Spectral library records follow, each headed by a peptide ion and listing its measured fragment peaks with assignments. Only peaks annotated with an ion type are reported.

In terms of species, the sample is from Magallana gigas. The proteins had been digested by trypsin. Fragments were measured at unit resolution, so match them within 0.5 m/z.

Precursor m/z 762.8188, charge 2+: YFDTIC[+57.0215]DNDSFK
283.24 11 a2
527.30 15 b4
610.43 12 y5
622.38 18 b5-H2O
640.41 17 b5
725.19 23 y6
753.79 84 p-H2O^2+
885.38 100 y7
886.41 40 y7 isotope
998.45 21 y8
1099.49 14 y9
1214.51 31 y10
1215.52 18 y10 isotope
Reliability: secure

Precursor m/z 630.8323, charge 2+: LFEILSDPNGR
233.21 9 a2
261.20 14 b2
390.29 27 b3
443.28 56 y4
444.36 10 y4 isotope
475.34 10 a4
503.33 37 b4
504.29 10 b4 isotope
558.28 48 y5
559.37 11 y5 isotope
616.43 58 b5
617.40 17 b5 isotope
621.98 48 p-H2O^2+
645.28 100 y6
646.27 25 y6 isotope
685.37 10 b6-H2O
703.34 33 b6
758.43 74 y7
759.43 22 y7 isotope
818.44 27 b7
819.51 12 b7 isotope
871.49 32 y8
872.48 12 y8 isotope
1000.44 19 y9
1001.55 11 y9 isotope
Reliability: secure

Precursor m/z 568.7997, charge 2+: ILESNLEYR
199.25 19 a2
227.23 23 b2
338.36 13 y2 or b3-H2O
467.34 16 y3
512.39 12 y8^2+
560.03 67 p-H2O^2+
580.39 8 y4
670.55 8 b6
781.47 34 y6
799.51 10 b7
910.48 100 y7
911.47 32 y7 isotope
Reliability: secure

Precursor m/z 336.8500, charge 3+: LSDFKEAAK
129.11 3 y1-H2O
147.08 3 y1
173.06 4 a2
298.17 12 b3-H2O
316.20 18 b3
330.89 10 p-H2O^3+
347.37 85 y6^2+
404.90 29 y7^2+
418.36 4 y4
448.39 100 y8^2+
Reliability: secure